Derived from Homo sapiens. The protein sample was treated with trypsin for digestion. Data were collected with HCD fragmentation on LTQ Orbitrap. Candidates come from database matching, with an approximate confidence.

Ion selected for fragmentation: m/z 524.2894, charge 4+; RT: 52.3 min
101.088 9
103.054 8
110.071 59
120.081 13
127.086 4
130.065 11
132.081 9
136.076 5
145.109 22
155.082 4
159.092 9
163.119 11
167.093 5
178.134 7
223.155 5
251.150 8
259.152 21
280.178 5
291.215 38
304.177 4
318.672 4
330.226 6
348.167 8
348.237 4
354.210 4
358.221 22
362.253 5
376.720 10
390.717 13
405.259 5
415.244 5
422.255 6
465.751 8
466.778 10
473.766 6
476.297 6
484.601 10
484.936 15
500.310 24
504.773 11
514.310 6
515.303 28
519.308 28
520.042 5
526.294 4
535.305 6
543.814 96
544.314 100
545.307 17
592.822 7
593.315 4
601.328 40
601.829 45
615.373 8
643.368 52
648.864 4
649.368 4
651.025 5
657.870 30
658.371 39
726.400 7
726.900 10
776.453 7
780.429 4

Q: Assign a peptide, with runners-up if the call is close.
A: [iTRAQ4plex]-NVWVHLDGPGVTRPMK[iTRAQ4plex] (secure, 99%)

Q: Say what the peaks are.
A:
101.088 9 ?
103.054 8 ?
110.071 59 Imm-H
120.081 13 ?
127.086 4 internal GP-CO
130.065 11 ?
132.081 9 ?
136.076 5 ?
145.109 22 tag ion
155.082 4 internal GP
159.092 9 Imm-W
163.119 11 ?
167.093 5 ?
178.134 7 ?
223.155 5 internal HL-CO
251.150 8 internal HL
259.152 21 b1
280.178 5 ?
291.215 38 y1
304.177 4 ?
318.672 4 ?
330.226 6 a2
348.167 8 ?
348.237 4 ?
354.210 4 ?
358.221 22 b2
362.253 5 ?
376.720 10 ?
390.717 13 b5++
405.259 5 ?
415.244 5 ?
422.255 6 y2
465.751 8 ?
466.778 10 y7++
473.766 6 ?
476.297 6 ?
484.601 10 y12+++
484.936 15 y12+++ isotope
500.310 24 ?
504.773 11 b7++
514.310 6 ?
515.303 28 y8++
519.308 28 y3
520.042 5 precursor-NH3++++
526.294 4 b3-H2O
535.305 6 y9-NH3++
543.814 96 y9++
544.314 100 y9++ isotope
545.307 17 ?
592.822 7 ?
593.315 4 ?
601.328 40 y10++
601.829 45 y10++ isotope
615.373 8 a4
643.368 52 b4
648.864 4 y11-H2O++
649.368 4 y11-H2O++ isotope
651.025 5 ?
657.870 30 y11++
658.371 39 y11++ isotope
726.400 7 y12++
726.900 10 y12++ isotope
776.453 7 y5
780.429 4 b5

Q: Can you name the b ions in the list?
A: b1, b2, b4, b5 and b7.

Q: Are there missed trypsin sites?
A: No missed cleavages.

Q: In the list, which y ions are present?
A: y1, y2, y3, y5, y7, y8, y9, y10, y11 and y12.